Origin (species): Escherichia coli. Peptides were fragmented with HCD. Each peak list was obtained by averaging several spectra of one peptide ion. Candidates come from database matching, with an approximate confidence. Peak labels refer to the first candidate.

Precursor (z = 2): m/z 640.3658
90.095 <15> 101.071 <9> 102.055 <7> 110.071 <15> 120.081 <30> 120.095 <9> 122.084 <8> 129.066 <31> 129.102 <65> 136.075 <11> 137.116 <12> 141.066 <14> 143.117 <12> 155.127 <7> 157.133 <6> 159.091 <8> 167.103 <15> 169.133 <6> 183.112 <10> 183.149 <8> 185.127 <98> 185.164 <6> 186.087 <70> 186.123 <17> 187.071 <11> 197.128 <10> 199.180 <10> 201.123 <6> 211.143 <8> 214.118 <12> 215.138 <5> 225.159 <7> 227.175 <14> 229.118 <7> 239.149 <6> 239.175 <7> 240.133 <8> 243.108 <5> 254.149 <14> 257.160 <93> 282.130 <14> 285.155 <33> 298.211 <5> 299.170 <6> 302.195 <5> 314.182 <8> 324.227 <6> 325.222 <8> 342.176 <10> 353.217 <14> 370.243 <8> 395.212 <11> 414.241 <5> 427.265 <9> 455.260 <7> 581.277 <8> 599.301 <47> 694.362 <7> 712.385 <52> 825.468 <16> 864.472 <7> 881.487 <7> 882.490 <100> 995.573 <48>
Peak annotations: a2 (101.071), imm(E) (102.055), b2 (129.066), y1 (185.127), b3 (186.087), GE internal (187.071), IL-CO internal (199.180), LD-CO internal (201.123), GGV internal (214.118), IL internal (227.175), LD internal (229.118), a4 (257.160), b4 (285.155), a6 (427.265), b6 (455.260), y5 (599.301), y6 (712.385), y7 (825.468), y8-H2O (864.472), y8 (882.490), y9 (995.573)
Best match: AGGVIGILGELDR[+10.0083]
Estimated probability: 99%
Modifications: a heavy SILAC label on R13 | Intensity explained: 60% | Bonds covered: 8 of 12 | Taxon: Escherichia coli | Residues the ladder does not order: A1-G2, G9-D12